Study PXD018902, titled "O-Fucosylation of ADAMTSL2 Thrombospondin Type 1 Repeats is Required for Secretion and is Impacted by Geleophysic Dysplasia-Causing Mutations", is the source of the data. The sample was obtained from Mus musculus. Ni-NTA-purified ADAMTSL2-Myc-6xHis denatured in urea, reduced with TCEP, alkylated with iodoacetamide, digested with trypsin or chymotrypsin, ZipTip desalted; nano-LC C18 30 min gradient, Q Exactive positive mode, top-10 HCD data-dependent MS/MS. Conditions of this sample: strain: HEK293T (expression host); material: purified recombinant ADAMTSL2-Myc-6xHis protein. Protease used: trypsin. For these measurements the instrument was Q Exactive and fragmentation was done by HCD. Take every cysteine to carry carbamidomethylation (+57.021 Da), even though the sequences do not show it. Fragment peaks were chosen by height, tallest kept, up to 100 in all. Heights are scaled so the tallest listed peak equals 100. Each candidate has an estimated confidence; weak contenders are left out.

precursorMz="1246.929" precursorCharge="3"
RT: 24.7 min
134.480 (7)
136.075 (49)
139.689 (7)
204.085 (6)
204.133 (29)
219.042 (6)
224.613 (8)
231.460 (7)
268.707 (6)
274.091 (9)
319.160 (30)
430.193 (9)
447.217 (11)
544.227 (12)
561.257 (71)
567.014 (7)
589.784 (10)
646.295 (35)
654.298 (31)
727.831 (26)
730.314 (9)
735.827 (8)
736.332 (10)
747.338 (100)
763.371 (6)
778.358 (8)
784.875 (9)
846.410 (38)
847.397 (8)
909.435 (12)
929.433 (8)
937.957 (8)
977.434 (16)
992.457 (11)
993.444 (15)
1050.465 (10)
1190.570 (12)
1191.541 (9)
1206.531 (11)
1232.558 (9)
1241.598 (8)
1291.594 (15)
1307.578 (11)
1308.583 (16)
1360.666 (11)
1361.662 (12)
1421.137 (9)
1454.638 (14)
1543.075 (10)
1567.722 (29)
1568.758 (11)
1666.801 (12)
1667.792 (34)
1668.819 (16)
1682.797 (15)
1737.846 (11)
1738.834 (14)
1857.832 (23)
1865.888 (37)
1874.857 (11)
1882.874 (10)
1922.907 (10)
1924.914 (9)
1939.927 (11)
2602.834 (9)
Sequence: RPMDVYETGIEYIVAQGPTNQGLNVM[+15.9949]VWNQN[+0.9840]GK (70%) / RPMDVYETGIEYIVAQGP[+15.9949]TNQGLNVMVWNQN[+0.9840]GK (15%)
The doubt is over which residue is modified.
Organism: Mus musculus
Identified fragments, taking the likeliest candidate: 136.075 = imm Y; 204.133 = y2; 319.160 = y3; 430.193 = y4-NH3; 447.217 = y4; 544.227 = y5-NH3; 561.257 = y5; 646.295 = b11++; 727.831 = b12++; 730.314 = y6-NH3; 747.338 = y6; 846.410 = y7; 992.457 = b8; 993.444 = y8; 1206.531 = y10; 1291.594 = b11; 1454.638 = b12; 1567.722 = b13; 1666.801 = b14; 1668.819 = y30-H2O++; 1737.846 = b15; 1865.888 = b16; 1922.907 = b17